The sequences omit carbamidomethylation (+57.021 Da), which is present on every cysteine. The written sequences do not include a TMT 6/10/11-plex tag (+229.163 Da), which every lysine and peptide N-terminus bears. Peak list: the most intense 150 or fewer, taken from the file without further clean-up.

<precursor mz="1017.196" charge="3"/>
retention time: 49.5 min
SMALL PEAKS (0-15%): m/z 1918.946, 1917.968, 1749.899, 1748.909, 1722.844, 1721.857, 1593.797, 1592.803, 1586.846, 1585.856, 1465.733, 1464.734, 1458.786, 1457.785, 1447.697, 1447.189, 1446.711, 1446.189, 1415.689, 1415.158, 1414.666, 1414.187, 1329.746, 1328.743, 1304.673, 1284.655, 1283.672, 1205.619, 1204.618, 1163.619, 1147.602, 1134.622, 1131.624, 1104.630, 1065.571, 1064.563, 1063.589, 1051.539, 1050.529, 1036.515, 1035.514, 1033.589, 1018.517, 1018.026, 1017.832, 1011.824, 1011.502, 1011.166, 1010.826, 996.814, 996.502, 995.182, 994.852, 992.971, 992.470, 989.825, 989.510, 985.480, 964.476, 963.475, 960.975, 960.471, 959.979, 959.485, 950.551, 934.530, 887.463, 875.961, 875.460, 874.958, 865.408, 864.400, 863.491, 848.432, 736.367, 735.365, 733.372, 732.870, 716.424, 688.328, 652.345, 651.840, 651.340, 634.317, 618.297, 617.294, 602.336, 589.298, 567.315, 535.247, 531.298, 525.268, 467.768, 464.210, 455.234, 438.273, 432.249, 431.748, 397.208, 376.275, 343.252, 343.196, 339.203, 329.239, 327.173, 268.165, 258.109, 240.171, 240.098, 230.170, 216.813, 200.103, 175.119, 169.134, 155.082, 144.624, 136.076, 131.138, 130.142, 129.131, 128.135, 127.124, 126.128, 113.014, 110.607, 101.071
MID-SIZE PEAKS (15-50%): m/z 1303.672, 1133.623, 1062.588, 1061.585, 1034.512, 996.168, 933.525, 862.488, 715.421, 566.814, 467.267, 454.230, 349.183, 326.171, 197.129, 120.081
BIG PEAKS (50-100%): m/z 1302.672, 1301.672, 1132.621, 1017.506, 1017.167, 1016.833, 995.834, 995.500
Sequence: VSGELFAQAPVEQYPGIAVETVADSSR - confident, 99%
Mods: only the fixed ones
Elemental formula: C132[13C]4H214N33[15N]O45
Theoretical neutral mass: 3048.5607 Da
Share of listed intensity explained: 56%
Cleavages seen: 22 of 26
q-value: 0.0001
Taxon: Rattus norvegicus
Order taken from the database: S2-E4, P10-V11
Interpreted peaks: 1301.672 = y13; 1132.621 = b9; 1302.672 = y13 13C; 1061.585 = b8; 1133.623 = b9 13C; 454.230 = int PVEQ; 715.421 = b5; 1034.512 = y10; 862.488 = b6; 326.171 = int PVE; 933.525 = b7; 1062.588 = b8 13C; 349.183 = y3; 120.081 = immonium F; 1303.672 = y13 13C2; 197.129 = int PV; 651.340 = y13^2; 169.134 = int PV-CO; 864.400 = y8; 963.475 = y9; 567.315 = int PGIAVE; 535.247 = y5; 617.294 = y6-NH3; 735.365 = y7; 1464.734 = y14; 1035.514 = y10 13C; 602.336 = b4; 863.491 = b6 13C; 1134.622 = b9 13C2; 934.530 = b7 13C; 200.103 = int AQ; 268.165 = int APV; 651.840 = y13^2 13C; 136.076 = immonium Y; 339.203 = int PGIA; 716.424 = b5 13C; 155.082 = int PG; 230.170 = whole tag; 131.138 = tag reporter; 1465.733 = y14 13C; 130.142 = tag reporter; 455.234 = int PVEQ 13C; 1204.618 = y12; 128.135 = tag reporter; 126.128 = tag reporter; 127.124 = tag reporter; 129.131 = tag reporter; 865.408 = y8 13C; 258.109 = int EQ; 964.476 = y9 13C; 1917.968 = y18; 464.210 = y4; 732.870 = y14^2; 1585.856 = b13; 1748.909 = b14; 1457.785 = b12; 397.208 = int APVE; 101.071 = immonium Q; 1328.743 = b11; 175.119 = y1; 1749.899 = b14 13C; 634.317 = y6; 1063.589 = b8 13C2; 1033.589 = a8; 240.098 = int EQ-H2O; 329.239 = b1; 1592.803 = y15; 1205.619 = y12 13C; 1147.602 = y11; 652.345 = y13^2 13C2; 733.372 = y14^2 13C; 1446.711 = y14-H2O; 327.173 = int PVE 13C; 438.273 = int PGIAV; 1304.673 = y13 13C3; 1586.846 = b13 13C; 736.367 = y7 13C; 959.979 = y18^2 13C; 1329.746 = b11 13C; 959.485 = y18^2; 1593.797 = y15 13C; 1458.786 = b12 13C; 1104.630 = a9; 618.297 = y6-NH3 13C; 1036.515 = y10 13C2; 1283.672 = y13-H2O; 1284.655 = y13-NH3

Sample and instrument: Sample source (organism): Rattus norvegicus. Conditions of this sample: material: adenohypophysis; multiplexed conditions: negative control and GnRH (gonadorelin) treated. The proteins had been digested by trypsin. MS instrument: Q Exactive HF | fragmentation: HCD.